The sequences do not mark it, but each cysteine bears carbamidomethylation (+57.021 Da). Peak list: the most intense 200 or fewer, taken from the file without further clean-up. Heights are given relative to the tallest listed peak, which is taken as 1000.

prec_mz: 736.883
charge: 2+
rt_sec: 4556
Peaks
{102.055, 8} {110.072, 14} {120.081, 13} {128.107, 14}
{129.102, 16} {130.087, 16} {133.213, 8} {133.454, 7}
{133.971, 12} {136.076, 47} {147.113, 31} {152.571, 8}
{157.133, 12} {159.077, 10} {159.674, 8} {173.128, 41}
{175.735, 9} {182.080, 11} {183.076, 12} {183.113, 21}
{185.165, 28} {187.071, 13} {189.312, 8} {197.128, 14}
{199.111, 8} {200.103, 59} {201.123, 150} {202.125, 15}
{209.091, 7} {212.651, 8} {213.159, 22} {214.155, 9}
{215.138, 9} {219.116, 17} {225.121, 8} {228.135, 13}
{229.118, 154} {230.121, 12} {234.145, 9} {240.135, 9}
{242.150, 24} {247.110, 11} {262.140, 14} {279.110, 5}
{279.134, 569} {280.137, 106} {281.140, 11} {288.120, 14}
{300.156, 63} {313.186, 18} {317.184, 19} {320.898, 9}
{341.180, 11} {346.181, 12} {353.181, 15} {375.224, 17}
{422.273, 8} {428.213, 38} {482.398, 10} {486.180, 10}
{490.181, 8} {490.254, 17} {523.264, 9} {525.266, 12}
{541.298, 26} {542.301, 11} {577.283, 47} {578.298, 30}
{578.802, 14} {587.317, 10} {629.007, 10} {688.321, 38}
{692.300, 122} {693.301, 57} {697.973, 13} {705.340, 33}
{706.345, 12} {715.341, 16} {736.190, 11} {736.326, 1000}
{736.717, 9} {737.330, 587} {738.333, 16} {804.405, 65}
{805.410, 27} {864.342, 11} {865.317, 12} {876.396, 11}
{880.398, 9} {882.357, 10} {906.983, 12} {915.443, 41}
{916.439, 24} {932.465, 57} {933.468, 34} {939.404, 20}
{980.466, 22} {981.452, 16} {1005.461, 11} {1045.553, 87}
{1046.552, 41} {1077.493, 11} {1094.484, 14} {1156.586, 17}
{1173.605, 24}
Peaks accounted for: y_1-H2O (129.10); y_1-NH3 (130.09); y_1 (147.11); a_2 (201.12); a_2 isotope (202.13); b_2 (229.12); b_2 isotope (230.12); y_2 (262.14); b_3 (300.16); LAQ internal (313.19); y_3 (375.22); b_4 (428.21); y_4 (490.25); b_5 (541.30); b_5 isotope (542.30); y_5 (577.28); y_10-H2O++ (578.30); y_10-H2O++ isotope (578.80); y_10++ (587.32); y_6-NH3 (688.32); y_6 (705.34); y_6 isotope (706.35); y_7 (804.41); y_7 isotope (805.41); y_8-NH3 (915.44); y_8-NH3 isotope (916.44); y_8 (932.47); y_8 isotope (933.47); y_9 (1045.55); y_9 isotope (1046.55); y_10-NH3 (1156.59); y_10 (1173.61)
Best candidate: DLAQLQVQSDLDK
Certainty: 99%
Modified residues: none
Bonds covered: 11 of 12
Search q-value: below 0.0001
From protein: Rootletin (Crocc, Q8CJ40)
Position in protein: 382-394
Species: Mus musculus
Neutral mass: 1471.751 Da
Residues the ladder does not order: D1-L2

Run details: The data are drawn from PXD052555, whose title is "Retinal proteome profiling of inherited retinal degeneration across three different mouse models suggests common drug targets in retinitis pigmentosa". Sample source (organism): Mus musculus. Frozen retinas ground in liquid nitrogen, lysed in SDC buffer, reduced with TCEP, alkylated with chloroacetamide, digested with Lys-C and trypsin, desalted on C18; label-free DDA LC-MS/MS on Q Exactive, MaxQuant/MaxLFQ quantification. Sample conditions: material: retina; genotype: wild type; health: healthy; time: postnatal day 38; setting: dark rearing to postnatal day 28, then cyclic light rearing for 9 days; sex: male. enzyme=trypsin. Spectra from Q Exactive, fragmentation method HCD.